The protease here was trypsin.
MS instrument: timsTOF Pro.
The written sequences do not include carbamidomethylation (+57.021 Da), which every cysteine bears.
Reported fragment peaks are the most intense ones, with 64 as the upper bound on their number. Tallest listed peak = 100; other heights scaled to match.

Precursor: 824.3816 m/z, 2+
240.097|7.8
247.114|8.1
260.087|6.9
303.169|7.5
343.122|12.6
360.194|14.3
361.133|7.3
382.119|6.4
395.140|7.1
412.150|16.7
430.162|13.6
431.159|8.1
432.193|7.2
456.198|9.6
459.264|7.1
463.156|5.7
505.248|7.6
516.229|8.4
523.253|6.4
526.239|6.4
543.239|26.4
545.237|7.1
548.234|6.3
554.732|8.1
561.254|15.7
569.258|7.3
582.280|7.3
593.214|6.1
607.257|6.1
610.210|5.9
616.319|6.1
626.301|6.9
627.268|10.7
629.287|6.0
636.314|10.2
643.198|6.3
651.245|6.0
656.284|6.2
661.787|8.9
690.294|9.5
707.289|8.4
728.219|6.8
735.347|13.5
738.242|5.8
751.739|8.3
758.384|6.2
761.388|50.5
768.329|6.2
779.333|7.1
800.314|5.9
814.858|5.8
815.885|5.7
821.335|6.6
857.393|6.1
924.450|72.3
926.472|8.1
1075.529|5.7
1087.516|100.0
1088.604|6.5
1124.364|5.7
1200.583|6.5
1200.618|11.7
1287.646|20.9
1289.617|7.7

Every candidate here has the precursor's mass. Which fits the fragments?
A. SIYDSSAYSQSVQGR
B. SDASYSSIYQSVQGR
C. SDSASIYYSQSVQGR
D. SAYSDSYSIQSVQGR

(C)
Per candidate, the matched b and y ions number 4 for A, 4 for B, 9 for C and 2 for D.

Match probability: 99%
Marked peaks:
| m/z | ion |
|---|---|
| 360.19 | y3 |
| 459.26 | y4 |
| 761.39 | y7 |
| 924.45 | y8 |
| 1087.52 | y9 |
| 1200.62 | y10 |
| 1287.65 | y11 |
| 361.13 | b4 |
| 561.25 | b6 |
| 343.12 | b4-18 |
| 430.16 | b5-18 |
| 543.24 | b6-18 |
| 815.89 | p-17^2 |